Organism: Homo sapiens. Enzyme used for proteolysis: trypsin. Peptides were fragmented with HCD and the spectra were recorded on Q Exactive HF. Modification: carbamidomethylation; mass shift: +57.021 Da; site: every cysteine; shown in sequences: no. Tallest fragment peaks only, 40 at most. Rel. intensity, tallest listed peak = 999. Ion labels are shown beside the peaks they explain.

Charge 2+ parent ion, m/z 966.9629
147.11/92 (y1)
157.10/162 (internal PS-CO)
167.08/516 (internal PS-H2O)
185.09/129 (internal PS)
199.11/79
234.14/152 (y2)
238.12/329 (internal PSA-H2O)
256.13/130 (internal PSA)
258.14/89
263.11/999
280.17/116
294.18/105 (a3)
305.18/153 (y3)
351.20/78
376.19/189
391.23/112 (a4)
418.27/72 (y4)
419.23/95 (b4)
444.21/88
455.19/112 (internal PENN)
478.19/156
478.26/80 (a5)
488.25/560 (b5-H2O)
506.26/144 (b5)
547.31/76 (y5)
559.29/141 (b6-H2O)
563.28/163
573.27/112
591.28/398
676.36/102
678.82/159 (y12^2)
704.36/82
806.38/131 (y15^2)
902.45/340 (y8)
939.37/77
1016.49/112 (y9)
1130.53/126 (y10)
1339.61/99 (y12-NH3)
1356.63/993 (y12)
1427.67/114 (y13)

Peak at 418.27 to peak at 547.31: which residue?
Measured gap 129.04 versus residue mass 129.04: a match to glutamate (E).

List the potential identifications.
(-17.03)-QPLPSAPENNPEEELASK - high, 99%

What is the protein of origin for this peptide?
Aurora kinase A (AURKA, O14965), residues 100 to 117.

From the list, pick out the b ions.
b4 and b5.

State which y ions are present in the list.
y1, y2, y3, y4, y5, y8, y9, y10, y12, y13 and y15.